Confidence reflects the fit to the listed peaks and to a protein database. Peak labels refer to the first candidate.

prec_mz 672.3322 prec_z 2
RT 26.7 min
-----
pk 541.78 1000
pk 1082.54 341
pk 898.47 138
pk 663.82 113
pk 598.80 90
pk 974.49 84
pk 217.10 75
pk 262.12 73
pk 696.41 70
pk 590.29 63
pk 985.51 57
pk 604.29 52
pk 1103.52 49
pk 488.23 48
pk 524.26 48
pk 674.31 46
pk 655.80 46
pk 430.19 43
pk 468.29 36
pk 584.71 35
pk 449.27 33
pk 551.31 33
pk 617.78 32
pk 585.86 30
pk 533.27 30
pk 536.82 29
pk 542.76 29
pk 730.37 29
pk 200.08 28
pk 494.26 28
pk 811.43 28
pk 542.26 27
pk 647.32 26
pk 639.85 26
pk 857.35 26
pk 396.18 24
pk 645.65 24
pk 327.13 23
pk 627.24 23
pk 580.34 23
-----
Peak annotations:
  262.12 b2
  468.29 y4
  533.27 y10-NH3 2+
  541.78 y10 2+
  590.29 y11-NH3 2+
  598.80 y11 2+
  663.82 prec-NH3 2+
  696.41 y6
  811.43 y7
  898.47 y8
  985.51 y9
  1082.54 y10
Match: FNPSSDVEALHK (0.99)
Mods: none
Chemical formula: C59H90N16O20
Calculated monoisotopic mass: 1342.6517 Da
Intensity explained: 67%
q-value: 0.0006
Order taken from the database: V7-E8, A9-K12

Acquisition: The material is from Bos taurus. Conditions of this sample: material: feces; setting: rewilded free-ranging herd, forest and coastal foraging; extract: microbial cell protein, in-gel tryptic digest. Proteins were digested with trypsin. Recorded on timsTOF Pro.